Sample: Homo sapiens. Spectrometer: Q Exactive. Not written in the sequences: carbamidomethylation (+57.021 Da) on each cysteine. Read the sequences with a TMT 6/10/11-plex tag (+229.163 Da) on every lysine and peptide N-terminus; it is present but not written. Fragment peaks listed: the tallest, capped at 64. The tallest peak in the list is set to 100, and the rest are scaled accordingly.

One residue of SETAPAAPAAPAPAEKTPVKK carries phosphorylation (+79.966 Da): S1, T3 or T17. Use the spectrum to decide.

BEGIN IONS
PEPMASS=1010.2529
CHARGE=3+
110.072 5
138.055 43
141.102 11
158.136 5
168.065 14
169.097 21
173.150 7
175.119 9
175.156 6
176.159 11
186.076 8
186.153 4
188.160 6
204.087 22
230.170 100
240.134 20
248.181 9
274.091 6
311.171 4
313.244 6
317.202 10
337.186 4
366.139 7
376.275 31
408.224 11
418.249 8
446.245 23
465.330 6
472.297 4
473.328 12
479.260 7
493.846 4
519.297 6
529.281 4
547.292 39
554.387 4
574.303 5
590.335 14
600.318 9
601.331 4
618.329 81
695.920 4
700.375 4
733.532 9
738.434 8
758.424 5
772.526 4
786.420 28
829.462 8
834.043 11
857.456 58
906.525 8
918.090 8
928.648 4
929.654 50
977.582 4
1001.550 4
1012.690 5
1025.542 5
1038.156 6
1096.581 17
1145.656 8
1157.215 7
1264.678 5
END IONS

The peptide is SETAPAAPAAPAPAEKT(+79.97)PVKK, with the modification on T17. b_3 at 547.292, b_4 at 618.329 and b_7 at 857.456 will fit T17 but will not fit T3. b_3 at 547.292, b_4 at 618.329 and b_7 at 857.456 can be explained by T17 but not by S1.

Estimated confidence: 0.90
Annotation: internal AP-CO = 141.102, internal AP = 169.097, tag ion = 230.170, internal APA = 240.134, internal APAA = 311.171, b_1 = 317.202, internal PAAP = 337.186, y_1 = 376.275, internal PAAPA = 408.224, a_2 = 418.249, b_2 = 446.245, y_4++ = 465.330, internal PAAPAA = 479.260, a_3 = 519.297, b_3-H2O = 529.281, b_3 = 547.292, internal PVK = 554.387, a_4 = 590.335, b_4-H2O = 600.318, b_4-H2O isotope = 601.331, b_4 = 618.329, y_2 = 733.532, a_6 = 758.424, b_6 = 786.420, a_7 = 829.462, y_9-H3PO4++ = 834.043, b_7 = 857.456, y_11-H3PO4++ = 918.090, y_4 = 929.654, parent-H3PO4+++ = 977.582, b_17-H3PO4++ = 1001.550, y_5-H3PO4 = 1012.690, b_9 = 1025.542, b_10 = 1096.581, y_17-H3PO4++ = 1157.215, b_12 = 1264.678